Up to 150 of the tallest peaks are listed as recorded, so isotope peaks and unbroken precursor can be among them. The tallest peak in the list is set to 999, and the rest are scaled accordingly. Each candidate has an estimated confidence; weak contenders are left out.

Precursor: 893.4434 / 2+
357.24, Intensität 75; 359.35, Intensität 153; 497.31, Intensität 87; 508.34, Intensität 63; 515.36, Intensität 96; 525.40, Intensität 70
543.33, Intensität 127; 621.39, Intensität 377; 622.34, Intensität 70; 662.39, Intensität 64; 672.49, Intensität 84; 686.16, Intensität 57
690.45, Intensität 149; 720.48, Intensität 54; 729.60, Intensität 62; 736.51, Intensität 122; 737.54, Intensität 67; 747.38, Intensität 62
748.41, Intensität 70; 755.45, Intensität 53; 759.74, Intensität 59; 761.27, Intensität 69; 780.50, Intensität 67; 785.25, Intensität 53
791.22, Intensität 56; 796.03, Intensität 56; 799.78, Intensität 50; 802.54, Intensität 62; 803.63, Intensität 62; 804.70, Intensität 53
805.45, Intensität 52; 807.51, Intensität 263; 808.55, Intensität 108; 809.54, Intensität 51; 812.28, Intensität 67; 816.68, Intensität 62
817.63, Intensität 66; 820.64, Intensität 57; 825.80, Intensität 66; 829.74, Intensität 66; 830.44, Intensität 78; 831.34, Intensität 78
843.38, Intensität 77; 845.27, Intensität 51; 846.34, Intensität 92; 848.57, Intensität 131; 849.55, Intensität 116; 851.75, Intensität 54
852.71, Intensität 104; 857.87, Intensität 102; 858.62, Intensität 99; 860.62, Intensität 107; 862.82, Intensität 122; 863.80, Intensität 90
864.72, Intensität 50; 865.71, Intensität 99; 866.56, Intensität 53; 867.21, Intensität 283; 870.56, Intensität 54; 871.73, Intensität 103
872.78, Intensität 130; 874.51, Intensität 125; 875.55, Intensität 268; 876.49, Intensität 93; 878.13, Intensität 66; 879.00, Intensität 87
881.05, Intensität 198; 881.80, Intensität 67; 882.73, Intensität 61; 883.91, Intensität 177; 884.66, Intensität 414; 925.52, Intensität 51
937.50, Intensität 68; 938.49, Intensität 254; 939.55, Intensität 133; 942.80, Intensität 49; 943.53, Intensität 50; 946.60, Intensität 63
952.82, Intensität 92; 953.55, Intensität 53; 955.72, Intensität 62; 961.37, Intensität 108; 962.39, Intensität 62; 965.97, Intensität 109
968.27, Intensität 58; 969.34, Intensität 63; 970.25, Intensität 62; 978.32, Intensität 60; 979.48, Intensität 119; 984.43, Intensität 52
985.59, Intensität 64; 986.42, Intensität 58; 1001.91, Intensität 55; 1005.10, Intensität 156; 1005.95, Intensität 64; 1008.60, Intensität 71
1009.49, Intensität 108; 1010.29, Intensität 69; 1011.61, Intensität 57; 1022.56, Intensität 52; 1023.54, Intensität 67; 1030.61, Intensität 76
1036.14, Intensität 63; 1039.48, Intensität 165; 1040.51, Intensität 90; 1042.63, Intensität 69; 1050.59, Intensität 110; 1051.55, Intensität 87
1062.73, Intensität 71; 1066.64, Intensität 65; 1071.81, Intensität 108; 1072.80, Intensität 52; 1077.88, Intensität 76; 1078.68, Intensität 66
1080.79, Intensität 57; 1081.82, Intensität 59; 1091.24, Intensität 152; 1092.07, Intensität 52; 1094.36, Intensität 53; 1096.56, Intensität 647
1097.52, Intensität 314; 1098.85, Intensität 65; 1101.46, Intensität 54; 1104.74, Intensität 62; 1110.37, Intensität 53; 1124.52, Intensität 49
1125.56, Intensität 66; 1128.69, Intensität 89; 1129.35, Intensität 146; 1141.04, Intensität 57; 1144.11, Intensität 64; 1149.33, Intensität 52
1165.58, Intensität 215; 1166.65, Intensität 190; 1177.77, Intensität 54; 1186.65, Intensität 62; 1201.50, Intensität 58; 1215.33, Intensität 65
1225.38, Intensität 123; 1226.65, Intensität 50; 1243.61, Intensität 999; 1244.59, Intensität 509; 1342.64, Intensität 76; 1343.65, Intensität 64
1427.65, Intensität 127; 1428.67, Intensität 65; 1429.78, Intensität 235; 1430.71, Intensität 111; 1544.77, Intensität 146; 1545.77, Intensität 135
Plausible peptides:
  KIDSVFGTMADFDALR (prob. 99%)
PTMs: none
Theoretical neutral mass: 1784.8767 Da
Precursor error: -2.5 ppm
Matched intensity: 45%
Bond coverage: 11 of 15
From protein: Neutral and basic amino acid transport protein rBAT (CGI_10016534, K1Q253)
Species: Magallana gigas
Residues the ladder does not order: K1-I2, F12-D13, A14-R16
Ion assignments:
m/z 357.24: b3
m/z 359.35: y3
m/z 515.36: a5
m/z 525.40: b5-H2O
m/z 543.33: b5
m/z 621.39: y5
m/z 672.49: b6-H2O
m/z 690.45: b6
m/z 736.51: y6
m/z 737.54: y6 M+1
m/z 747.38: b7
m/z 807.51: y7
m/z 808.55: y7 M+1
m/z 830.44: b8-H2O
m/z 848.57: b8
m/z 884.66: p-H2O^2
m/z 938.49: y8
m/z 939.55: y8 M+1
m/z 979.48: b9
m/z 1039.48: y9
m/z 1040.51: y9 M+1
m/z 1050.59: b10
m/z 1051.55: b10 M+1
m/z 1096.56: y10
m/z 1097.52: y10 M+1
m/z 1165.58: b11
m/z 1166.65: b11 M+1
m/z 1226.65: y11-NH3
m/z 1243.61: y11
m/z 1244.59: y11 M+1
m/z 1342.64: y12
m/z 1343.65: y12 M+1
m/z 1427.65: b13
m/z 1428.67: b13 M+1
m/z 1429.78: y13
m/z 1430.71: y13 M+1
m/z 1544.77: y14
m/z 1545.77: y14 M+1

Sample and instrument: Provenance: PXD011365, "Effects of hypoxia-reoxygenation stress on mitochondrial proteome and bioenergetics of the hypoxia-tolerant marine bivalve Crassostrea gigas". Species sampled: Magallana gigas. Sample conditions: material: gill mitochondria; extract: phosphoprotein-enriched mitochondrial proteins. Proteins were subjected to digestion with trypsin. Low-resolution MS/MS; allow 0.5 m/z on fragment masses.